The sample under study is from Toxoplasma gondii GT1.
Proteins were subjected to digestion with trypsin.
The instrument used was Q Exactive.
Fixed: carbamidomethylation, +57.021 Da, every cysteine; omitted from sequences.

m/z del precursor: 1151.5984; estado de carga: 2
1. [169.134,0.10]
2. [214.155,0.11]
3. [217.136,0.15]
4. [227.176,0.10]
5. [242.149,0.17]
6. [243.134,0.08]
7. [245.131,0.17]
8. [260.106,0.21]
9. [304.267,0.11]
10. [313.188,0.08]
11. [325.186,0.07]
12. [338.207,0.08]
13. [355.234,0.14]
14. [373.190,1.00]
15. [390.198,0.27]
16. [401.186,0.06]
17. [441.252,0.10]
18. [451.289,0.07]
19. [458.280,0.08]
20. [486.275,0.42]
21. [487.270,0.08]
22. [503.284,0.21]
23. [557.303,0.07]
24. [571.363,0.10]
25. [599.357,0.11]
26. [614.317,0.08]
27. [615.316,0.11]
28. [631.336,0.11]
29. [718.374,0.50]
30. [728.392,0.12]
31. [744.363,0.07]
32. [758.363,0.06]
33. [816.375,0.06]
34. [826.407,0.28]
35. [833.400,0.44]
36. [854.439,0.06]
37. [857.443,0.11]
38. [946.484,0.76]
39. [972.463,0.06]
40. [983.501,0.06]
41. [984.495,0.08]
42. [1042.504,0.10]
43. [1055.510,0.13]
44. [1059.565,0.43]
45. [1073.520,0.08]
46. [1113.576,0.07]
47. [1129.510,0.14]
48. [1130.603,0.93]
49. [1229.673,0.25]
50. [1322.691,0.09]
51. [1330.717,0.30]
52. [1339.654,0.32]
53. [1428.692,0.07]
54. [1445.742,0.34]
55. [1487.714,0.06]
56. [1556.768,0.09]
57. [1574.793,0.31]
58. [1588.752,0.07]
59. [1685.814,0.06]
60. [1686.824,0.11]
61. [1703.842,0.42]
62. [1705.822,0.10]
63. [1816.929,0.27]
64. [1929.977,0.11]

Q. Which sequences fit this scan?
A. LMQLLEEDTVAILDSQLNEK
ID confidence: almost certain

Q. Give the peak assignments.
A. 390.20 y3+, 503.28 y4+, 631.34 y5+, 718.37 y6+, 833.40 y7+, 946.48 y8+, 1059.57 y9+, 1130.60 y10+, 1229.67 y11+, 1330.72 y12+, 1445.74 y13+, 1574.79 y14+, 1703.84 y15+, 1816.93 y16+, 245.13 b2+, 373.19 b3+, 486.28 b4+, 599.36 b5+, 728.39 b6+, 857.44 b7+, 972.46 b8+, 1073.52 b9+, 614.32 y5-NH3+, 816.38 y7-NH3+, 1113.58 y10-NH3+, 1556.77 y14-H2O+, 1685.81 y15-H2O+, 1686.82 y15-NH3+, 1055.51 b9-H2O+, 217.14 a2+, 458.28 a4+, 571.36 a5+, 214.16 QL-CO internal, 227.18 LL internal, 242.15 QL internal, 243.13 LE internal, 260.11 MQ internal, 355.23 QLL internal

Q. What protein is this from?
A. Nucleoside-triphosphatase 1 (NTP3, Q27893), residues 152 to 171.

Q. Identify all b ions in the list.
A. b2, b3, b4, b5, b6, b7, b8 and b9.

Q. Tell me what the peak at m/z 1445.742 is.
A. The ion y13+ accounts for m/z 1445.742: the last 13 residues (DTVAILDSQLNEK), charge 1+.